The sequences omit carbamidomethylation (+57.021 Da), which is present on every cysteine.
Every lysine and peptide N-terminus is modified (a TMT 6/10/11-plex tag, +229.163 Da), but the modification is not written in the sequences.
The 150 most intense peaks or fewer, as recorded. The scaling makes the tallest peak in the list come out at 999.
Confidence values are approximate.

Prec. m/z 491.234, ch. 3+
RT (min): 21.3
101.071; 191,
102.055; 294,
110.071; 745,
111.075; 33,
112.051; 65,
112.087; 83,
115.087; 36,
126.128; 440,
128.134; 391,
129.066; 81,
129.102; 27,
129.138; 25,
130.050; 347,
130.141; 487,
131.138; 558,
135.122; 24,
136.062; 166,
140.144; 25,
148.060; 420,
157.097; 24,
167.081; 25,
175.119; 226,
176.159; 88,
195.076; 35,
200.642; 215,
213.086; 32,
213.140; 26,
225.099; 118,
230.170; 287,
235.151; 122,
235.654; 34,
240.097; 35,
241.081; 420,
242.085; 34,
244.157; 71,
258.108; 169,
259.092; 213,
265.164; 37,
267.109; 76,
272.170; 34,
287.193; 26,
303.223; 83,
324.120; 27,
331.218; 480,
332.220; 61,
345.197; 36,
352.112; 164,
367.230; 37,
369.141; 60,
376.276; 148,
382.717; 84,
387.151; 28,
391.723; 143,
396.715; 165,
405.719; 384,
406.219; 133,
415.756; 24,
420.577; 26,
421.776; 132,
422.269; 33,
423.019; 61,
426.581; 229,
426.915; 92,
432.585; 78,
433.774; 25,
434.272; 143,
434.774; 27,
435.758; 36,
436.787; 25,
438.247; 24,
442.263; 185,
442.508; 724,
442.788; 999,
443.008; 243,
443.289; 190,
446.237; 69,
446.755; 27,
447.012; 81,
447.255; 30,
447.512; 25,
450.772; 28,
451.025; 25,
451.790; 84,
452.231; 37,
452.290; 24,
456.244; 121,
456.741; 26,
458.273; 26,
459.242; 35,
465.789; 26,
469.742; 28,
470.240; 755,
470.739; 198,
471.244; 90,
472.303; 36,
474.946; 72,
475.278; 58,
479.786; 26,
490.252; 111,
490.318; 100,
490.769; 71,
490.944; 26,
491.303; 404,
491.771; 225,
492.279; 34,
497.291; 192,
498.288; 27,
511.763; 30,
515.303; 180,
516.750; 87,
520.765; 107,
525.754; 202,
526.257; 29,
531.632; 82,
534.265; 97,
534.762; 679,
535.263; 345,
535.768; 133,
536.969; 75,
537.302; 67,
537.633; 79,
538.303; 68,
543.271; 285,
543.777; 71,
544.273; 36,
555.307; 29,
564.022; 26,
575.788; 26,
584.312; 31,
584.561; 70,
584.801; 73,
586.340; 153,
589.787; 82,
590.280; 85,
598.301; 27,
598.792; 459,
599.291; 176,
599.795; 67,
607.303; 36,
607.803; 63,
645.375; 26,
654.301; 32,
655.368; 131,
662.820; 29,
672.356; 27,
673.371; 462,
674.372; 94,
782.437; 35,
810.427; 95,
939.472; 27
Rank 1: TPSASHEEQQE (prob. 0.99)
Mods: only the fixed ones
Formula: C57[13C]4H95N16[15N]O25
Theoretical neutral mass: 1470.6790 Da
Intensity explained: 53%
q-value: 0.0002
From protein: Small glutamine-rich tetratricopeptide repeat-containing protein alpha (Sgta, Q8BJU0)
Position in protein: 305-315
Protein's organism: Mus musculus
Precursor neutral mass: 1470.680 Da
Residues the ladder does not order: P2-S3
Fragment matches: 101.071 -> immonium Q, 102.055 -> immonium E, 110.071 -> immonium H, 111.075 -> immonium H iso1, 126.128 -> tag reporter, 128.134 -> tag reporter, 129.138 -> tag reporter, 130.050 -> y1-H2O, 130.141 -> tag reporter, 131.138 -> tag reporter, 148.060 -> y1, 225.099 -> SH internal, 230.170 -> intact tag, 258.108 -> y2-H2O, 259.092 -> y2-NH3, 267.109 -> HE internal, 303.223 -> a1, 331.218 -> b1, 332.220 -> b1 iso1, 387.151 -> y3-NH3, 396.715 -> b6-H2O²⁺, 405.719 -> b6²⁺, 406.219 -> b6²⁺ iso1, 470.240 -> b7²⁺, 470.739 -> b7²⁺ iso1, 471.244 -> b7²⁺ iso2, 497.291 -> b3-H2O, 515.303 -> b3, 525.754 -> b8-H2O²⁺, 526.257 -> b8-H2O²⁺ iso1, 534.762 -> b8²⁺, 535.263 -> b8²⁺ iso1, 535.768 -> b8²⁺ iso2, 586.340 -> b4, 589.787 -> b9-H2O²⁺, 590.280 -> b9-NH3²⁺, 598.792 -> b9²⁺, 599.291 -> b9²⁺ iso1, 599.795 -> b9²⁺ iso2, 645.375 -> a5, 654.301 -> b10-NH3²⁺, 662.820 -> b10²⁺, 673.371 -> b5, 674.372 -> b5 iso1, 782.437 -> a6, 810.427 -> b6, 939.472 -> b7

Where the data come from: Species of origin: Mus musculus. Recorded for this sample: material: liver; extract: phosphopeptides (IMAC enrichment). The peptides come from proteins digested with trypsin. Precursors were fragmented using HCD; instrument: Q Exactive Plus.